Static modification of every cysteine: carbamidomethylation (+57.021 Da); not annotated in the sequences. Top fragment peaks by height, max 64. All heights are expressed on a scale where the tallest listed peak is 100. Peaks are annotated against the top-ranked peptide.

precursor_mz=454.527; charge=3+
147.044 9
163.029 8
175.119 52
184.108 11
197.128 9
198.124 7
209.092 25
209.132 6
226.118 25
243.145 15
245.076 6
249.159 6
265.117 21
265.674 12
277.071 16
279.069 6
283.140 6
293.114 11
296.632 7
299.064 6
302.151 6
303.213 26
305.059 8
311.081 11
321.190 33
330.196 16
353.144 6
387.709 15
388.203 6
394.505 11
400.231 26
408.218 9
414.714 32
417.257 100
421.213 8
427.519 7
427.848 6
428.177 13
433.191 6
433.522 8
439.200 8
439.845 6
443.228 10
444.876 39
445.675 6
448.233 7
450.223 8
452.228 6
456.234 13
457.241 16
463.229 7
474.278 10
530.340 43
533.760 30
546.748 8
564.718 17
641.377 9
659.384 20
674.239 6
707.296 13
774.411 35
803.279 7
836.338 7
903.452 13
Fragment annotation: {"y1 +R": 175.119, "y3 +LE": 417.257, "y3(2+)": 209.132, "y4 +L": 530.340, "y4(2+)": 265.674, "y5 +Q[Deamidated]": 659.384, "y5(2+)": 330.196, "y6 +N[Deamidated]": 774.411, "y6(2+)": 387.709, "y7 +E": 903.452, "y7(2+)": 452.228, "y8(2+) +Y": 533.760, "y3-NH3": 400.231, "y5-H2O": 641.377, "y5-H2O(2+)": 321.190, "y7-H2O(2+)": 443.228, "int EN[Deamidated]": 245.076, "int YE": 293.114}
Best match: S[Phospho]QYEN[Deamidated]Q[Deamidated]LLER [95%]
Modifications: phosphorylation on S1, deamidation on N5 and deamidation on Q6
Elemental formula: C54H85N14O25P
Intensity explained: 46%
Bond coverage: 7 of 9
Precursor neutral mass: 1360.559 Da
Residues whose order the peaks leave open: S1-Q2, L8-E9

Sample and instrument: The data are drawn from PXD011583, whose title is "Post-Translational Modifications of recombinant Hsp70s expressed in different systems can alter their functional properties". Conditions of this sample: extract: in-gel trypsin digest. The peptides were measured on Q Exactive.